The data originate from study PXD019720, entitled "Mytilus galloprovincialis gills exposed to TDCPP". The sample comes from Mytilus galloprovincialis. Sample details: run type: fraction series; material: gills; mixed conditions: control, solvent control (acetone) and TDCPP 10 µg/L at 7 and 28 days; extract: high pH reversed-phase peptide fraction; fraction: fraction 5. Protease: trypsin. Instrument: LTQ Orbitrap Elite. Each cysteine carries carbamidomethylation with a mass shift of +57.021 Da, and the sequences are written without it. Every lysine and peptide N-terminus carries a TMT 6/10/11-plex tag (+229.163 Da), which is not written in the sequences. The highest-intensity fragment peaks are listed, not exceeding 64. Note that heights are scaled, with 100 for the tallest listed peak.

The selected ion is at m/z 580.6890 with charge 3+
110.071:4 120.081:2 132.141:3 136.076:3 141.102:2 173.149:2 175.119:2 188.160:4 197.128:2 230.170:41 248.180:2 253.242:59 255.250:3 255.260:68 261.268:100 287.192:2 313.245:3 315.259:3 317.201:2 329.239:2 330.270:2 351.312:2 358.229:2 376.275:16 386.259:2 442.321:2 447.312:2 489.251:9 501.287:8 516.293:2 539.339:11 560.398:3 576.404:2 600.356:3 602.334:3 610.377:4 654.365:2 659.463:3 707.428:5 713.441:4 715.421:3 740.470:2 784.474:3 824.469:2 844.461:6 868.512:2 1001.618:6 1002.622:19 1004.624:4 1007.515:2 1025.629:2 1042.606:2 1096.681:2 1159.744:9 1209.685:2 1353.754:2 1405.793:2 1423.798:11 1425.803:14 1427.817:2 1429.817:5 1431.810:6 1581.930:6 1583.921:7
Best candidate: SGDLLEYKK
Chance of being right: 90%
Bond coverage: 7 of 8 | Neutral mass: 1739.045 Da
Labelled peaks:
110.071 4 unassigned
120.081 2 unassigned
132.141 3 unassigned
136.076 3 immonium Y
141.102 2 unassigned
173.149 2 unassigned
175.119 2 unassigned
188.160 4 unassigned
197.128 2 unassigned
230.170 41 whole tag
248.180 2 unassigned
253.242 59 unassigned
255.250 3 unassigned
255.260 68 unassigned
261.268 100 unassigned
287.192 2 unassigned
313.245 3 unassigned
315.259 3 unassigned
317.201 2 b1
329.239 2 unassigned
330.270 2 unassigned
351.312 2 unassigned
358.229 2 unassigned
376.275 16 y1
386.259 2 unassigned
442.321 2 unassigned
447.312 2 unassigned
489.251 9 b3
501.287 8 unassigned
516.293 2 unassigned
539.339 11 unassigned
560.398 3 unassigned
576.404 2 unassigned
600.356 3 unassigned
602.334 3 b4
610.377 4 unassigned
654.365 2 unassigned
659.463 3 unassigned
707.428 5 unassigned
713.441 4 unassigned
715.421 3 b5
740.470 2 unassigned
784.474 3 unassigned
824.469 2 unassigned
844.461 6 b6
868.512 2 unassigned
1001.618 6 unassigned
1002.622 19 unassigned
1004.624 4 unassigned
1007.515 2 b7
1025.629 2 y4
1042.606 2 unassigned
1096.681 2 unassigned
1159.744 9 unassigned
1209.685 2 unassigned
1353.754 2 unassigned
1405.793 2 unassigned
1423.798 11 unassigned
1425.803 14 unassigned
1427.817 2 unassigned
1429.817 5 unassigned
1431.810 6 unassigned
1581.930 6 unassigned
1583.921 7 unassigned